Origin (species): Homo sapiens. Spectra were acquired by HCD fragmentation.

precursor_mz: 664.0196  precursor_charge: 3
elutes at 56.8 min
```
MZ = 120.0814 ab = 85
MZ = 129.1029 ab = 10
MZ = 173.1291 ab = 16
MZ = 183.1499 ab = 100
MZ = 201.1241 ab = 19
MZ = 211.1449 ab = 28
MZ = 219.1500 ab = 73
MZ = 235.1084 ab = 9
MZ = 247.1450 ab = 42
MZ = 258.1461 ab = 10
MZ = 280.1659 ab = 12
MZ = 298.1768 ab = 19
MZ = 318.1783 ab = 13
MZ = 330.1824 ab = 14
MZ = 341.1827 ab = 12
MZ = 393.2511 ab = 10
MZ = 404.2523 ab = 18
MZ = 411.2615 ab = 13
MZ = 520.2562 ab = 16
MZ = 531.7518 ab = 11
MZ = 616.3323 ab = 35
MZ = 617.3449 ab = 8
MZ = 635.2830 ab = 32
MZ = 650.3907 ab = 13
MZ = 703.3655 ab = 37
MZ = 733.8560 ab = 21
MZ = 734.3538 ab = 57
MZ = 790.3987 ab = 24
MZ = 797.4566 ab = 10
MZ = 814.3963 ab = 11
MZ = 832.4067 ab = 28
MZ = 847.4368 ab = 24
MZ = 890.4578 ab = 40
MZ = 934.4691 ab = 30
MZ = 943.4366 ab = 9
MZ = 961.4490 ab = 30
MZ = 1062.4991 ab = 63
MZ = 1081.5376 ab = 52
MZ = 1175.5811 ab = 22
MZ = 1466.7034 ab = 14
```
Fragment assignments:
immonium F 120.0814
y(1)-H2O 129.1029
internal IS-CO 173.1291
a(2) 183.1499
internal IS 201.1241
b(2) 211.1449
internal SF 235.1084
y(2)-H2O 258.1461
b(3)-H2O 280.1659
b(3) 298.1768
internal PDK 341.1827
b(4)-H2O 393.2511
y(3) 404.2523
b(4) 411.2615
y(9)^2 531.7518
y(5) 616.3323
b(7)-H2O 650.3907
y(6) 703.3655
y(13)^2 733.8560
y(14)^2 790.3987
b(8)-H2O 797.4566
y(7)-H2O 814.3963
y(7) 832.4067
y(16)^2 890.4578
y(8)-H2O 943.4366
y(8) 961.4490
y(9) 1062.4991
y(10) 1175.5811
y(13) 1466.7034
Call: PISLLGSFLTEESPDKEK
Confidence: 99%
Other candidates: n/a
Modifications: none; Precursor mass error: +3.2 ppm; Explained intensity: 67%; Bonds covered: 11 of 17; Taxon: Homo sapiens